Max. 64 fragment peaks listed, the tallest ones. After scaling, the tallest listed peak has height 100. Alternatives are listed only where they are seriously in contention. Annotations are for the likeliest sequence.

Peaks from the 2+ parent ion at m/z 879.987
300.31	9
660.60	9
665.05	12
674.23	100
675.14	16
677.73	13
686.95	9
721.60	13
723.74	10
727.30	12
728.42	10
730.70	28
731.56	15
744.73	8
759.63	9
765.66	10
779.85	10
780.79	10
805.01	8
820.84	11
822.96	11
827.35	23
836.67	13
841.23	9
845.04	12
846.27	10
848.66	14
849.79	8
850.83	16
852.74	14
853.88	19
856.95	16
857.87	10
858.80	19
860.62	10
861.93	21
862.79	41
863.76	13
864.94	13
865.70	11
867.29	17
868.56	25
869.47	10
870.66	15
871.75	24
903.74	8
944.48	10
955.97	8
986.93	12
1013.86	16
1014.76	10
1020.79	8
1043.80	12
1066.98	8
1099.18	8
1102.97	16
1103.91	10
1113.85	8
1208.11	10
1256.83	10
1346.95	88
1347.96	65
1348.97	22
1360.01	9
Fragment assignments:
m/z 300.31: b(3)
m/z 660.60: y(6)
m/z 674.23: y(12)^2
m/z 730.70: a(7) or y(13)^2
m/z 759.63: y(7)
m/z 836.67: y(15)^2
m/z 1102.97: y(10)
m/z 1103.91: y(10) iso1
m/z 1346.95: y(12)
m/z 1347.96: y(12) iso1
Peptide call: SIVIPM(ox)TLEVSELVGR, probability 0.95
PTMs: oxidation on M6; Cleavages seen: 6 of 15; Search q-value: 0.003; Neutral mass: 1757.959 Da; Order not shown by the fragments: I2-V3, P5-M6, T7-E9, S11-R16

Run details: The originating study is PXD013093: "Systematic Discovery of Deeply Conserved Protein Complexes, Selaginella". Derived from Selaginella moellendorffii. Recorded for this sample: run type: fraction series; material: green tissue; extract: native protein extract, size exclusion chromatography; fraction: SEC fraction 05. The digestion used trypsin. MS used: Orbitrap Fusion Lumos. Fragment m/z values are accurate only to about 0.5.